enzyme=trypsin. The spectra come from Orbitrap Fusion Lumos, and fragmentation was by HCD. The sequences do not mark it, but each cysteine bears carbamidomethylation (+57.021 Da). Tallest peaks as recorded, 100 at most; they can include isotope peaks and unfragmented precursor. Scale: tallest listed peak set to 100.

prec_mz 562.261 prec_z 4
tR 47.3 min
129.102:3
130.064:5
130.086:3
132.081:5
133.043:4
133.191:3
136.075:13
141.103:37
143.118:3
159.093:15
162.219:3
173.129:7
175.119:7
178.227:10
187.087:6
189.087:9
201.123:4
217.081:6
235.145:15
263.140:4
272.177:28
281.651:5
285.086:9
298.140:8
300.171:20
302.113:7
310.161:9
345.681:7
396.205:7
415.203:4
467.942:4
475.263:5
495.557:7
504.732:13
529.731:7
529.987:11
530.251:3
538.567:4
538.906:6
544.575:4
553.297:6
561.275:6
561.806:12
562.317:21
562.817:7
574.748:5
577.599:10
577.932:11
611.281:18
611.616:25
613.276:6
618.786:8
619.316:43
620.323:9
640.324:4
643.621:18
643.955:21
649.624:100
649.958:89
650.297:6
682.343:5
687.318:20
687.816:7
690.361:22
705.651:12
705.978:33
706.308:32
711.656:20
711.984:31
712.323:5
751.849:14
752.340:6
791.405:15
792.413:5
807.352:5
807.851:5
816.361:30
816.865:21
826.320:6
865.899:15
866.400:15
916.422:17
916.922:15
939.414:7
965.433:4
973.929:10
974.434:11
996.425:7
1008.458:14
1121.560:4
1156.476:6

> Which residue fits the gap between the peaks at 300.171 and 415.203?
The residue matching the gap of 115.032 is aspartate (D), residue mass 115.027.

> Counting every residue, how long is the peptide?
20 residues long.

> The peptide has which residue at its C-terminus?
Arginine, written R.

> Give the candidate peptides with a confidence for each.
IWDTVEEHDIGCTAGSGKDR, 0.99

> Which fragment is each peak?
immonium C(cam) = 133.043, y_4 3+ = 159.093, internal TV-CO = 173.129, y_1 = 175.119, internal DT-CO = 189.087, internal TV = 201.123, internal DT = 217.081, a_2 = 272.177, y_5 2+ = 281.651, b_2 = 300.171, internal WD = 302.113, y_6 2+ = 310.161, y_7 2+ = 345.681, y_8 2+ = 396.205, b_3 = 415.203, y_4 = 475.263, y_10 2+ = 504.732, y_15 3+ = 544.575, y_16 3+ = 577.599, y_16 3+ M+1 = 577.932, y_17 3+ = 611.281, y_17 3+ M+1 = 611.616, y_12 2+ = 618.786, y_6 = 619.316, y_6 M+1 = 620.323, y_18 3+ = 649.624, y_18 3+ M+1 = 649.958, y_18 3+ M+2 = 650.297, y_13 2+ = 687.318, y_13 2+ M+1 = 687.816, y_7 = 690.361, y_19 3+ = 711.656, y_14 2+ = 751.849, y_8 = 791.405, y_8 M+1 = 792.413, y_15-H2O 2+ = 807.352, y_15-H2O 2+ M+1 = 807.851, y_15 2+ = 816.361, y_15 2+ M+1 = 816.865, y_16 2+ = 865.899, y_16 2+ M+1 = 866.400, y_17 2+ = 916.422, y_17 2+ M+1 = 916.922, y_18-NH3 2+ = 965.433, y_18 2+ = 973.929, y_18 2+ M+1 = 974.434, y_10 = 1008.458, y_11 = 1121.560

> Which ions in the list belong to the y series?
y1, y4, y5, y6, y7, y8, y10, y11, y12, y13, y14, y15, y16, y17, y18 and y19.

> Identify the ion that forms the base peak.
The identity of the m/z 649.624 peak is y_18 3+: the last 18 residues (DTVEEHDIGCTAGSGKDR), charge 3+.